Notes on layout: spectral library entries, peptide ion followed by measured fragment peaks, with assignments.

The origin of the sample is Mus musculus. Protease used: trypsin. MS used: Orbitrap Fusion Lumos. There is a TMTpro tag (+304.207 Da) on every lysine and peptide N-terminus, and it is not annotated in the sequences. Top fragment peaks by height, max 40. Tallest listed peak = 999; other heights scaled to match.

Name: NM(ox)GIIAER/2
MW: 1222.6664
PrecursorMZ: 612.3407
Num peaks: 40
175.119 124 y1
230.170 52
287.135 16 y2-NH3
305.214 24 cleaved tag
358.172 25 y3-NH3
375.199 15 y3
391.262 95 a1
419.258 27 b1
451.320 20
548.373 186
578.310 145
618.389 16
623.314 32 b3
644.404 19
647.441 47
658.388 38 y6
672.400 69 b4-CH4SO
677.379 93
708.403 21 a4
736.399 30 b4
741.425 21 y7-CH4SO
785.483 38 b5-CH4SO
849.481 16 b5
856.521 20 b6-CH4SO
920.531 15
930.511 30
981.513 16
985.551 31
998.538 119
1062.538 21
1063.617 19
1064.605 49
1067.622 26
1088.639 98
1103.613 21
1117.627 26
1132.652 19
1142.654 26
1159.676 999
1208.651 30
Reliability: high

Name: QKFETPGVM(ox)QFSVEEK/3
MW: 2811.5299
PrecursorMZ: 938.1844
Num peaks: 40
230.169 166
305.213 136 cleaved tag
319.192 999
388.204 68
388.286 62
390.229 185
431.195 71
433.271 90 b1
451.318 335 y1
580.360 235 y2
607.872 66
668.355 95
709.402 336 y3
808.470 219 y4
821.957 65 b9²⁺
865.569 67 b2
895.500 274 y5
985.535 102
1042.568 211 y6
1056.567 118
1085.596 73
1141.681 363 b4
1155.640 62
1170.622 104 y7
1242.727 462 b5
1253.652 81
1330.703 98
1396.804 207 b7
1422.757 371
1467.873 140 a8
1485.755 87
1486.756 290
1495.875 235 b8
1506.810 72 y11-CH4SO
1571.816 105
1643.908 170
1706.971 64 b10-CH4SO
1770.962 89 b10
2657.409 64
2749.528 124
Reliability: high

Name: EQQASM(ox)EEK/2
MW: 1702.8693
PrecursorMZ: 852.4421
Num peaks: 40
123.948 49
137.304 53
139.594 57
230.170 229
233.180 108
305.214 217 cleaved tag
315.168 71
334.293 69
362.131 71
374.029 68
388.287 139
406.262 120 a1
434.257 300 b1
451.319 265 y1
548.372 192
562.315 222 b2
580.361 137 y2
593.539 75
623.414 176
662.378 75 a3
690.373 217 b3
709.404 107 y3
761.410 236 b4
766.422 129
777.425 292
792.441 176 y4-CH4SO
843.437 115 prec-H2O²⁺
848.439 103 b5
879.473 224 y5-CH4SO
907.496 84
943.473 78 y5
950.506 130 y6-CH4SO
1060.522 104 b7-CH4SO
1188.623 92
1189.565 176 b8-CH4SO
1478.740 135
1479.742 386
1542.736 98
1578.265 88
1639.877 999
Reliability: high

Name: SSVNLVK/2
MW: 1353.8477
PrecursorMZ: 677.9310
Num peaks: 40
110.071 69
175.118 127
230.170 392
232.176 80
272.171 577
305.213 303 cleaved tag
323.224 74
343.219 98
345.103 120
388.287 129
392.245 224 b1
430.192 94
451.283 56 a2
451.319 999 y1
458.187 200
479.277 179 b2
550.348 65 a3
550.388 359 y2
571.273 70
577.309 68
578.346 260 b3
663.473 118 y3
668.895 174
685.430 274
692.389 372 b4
777.510 305 y4
805.471 562 b5
876.575 81 y5
904.539 588 b6
963.614 174 y6
1006.232 60
1050.645 143
1064.617 75
1065.622 300
1125.687 191
1176.681 112
1193.715 463
1194.714 979
1197.726 546
1337.826 139
Reliability: high

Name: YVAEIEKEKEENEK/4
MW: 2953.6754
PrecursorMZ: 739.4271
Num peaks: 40
110.072 413
136.075 330 imm. Y
175.118 205
230.170 761
232.176 223
233.180 498
278.181 162
323.224 394
328.705 150
388.288 288
390.302 160
418.298 613
440.282 156 a1
451.319 999 y1
468.277 320 b1
555.357 167
564.403 249
567.345 312 b2
609.420 805
638.382 248 b3
679.430 360
694.404 264 y3
721.431 194 b7²⁺
760.423 163
767.425 365 b4
823.449 189 y4
843.465 234
880.504 201 b5
926.513 202
931.851 508
952.488 209 y5
1009.547 146 b6
1165.135 157
1281.695 150
1459.887 213
1477.339 166
2632.398 358
2651.467 191
2723.517 153
2779.530 203
Reliability: high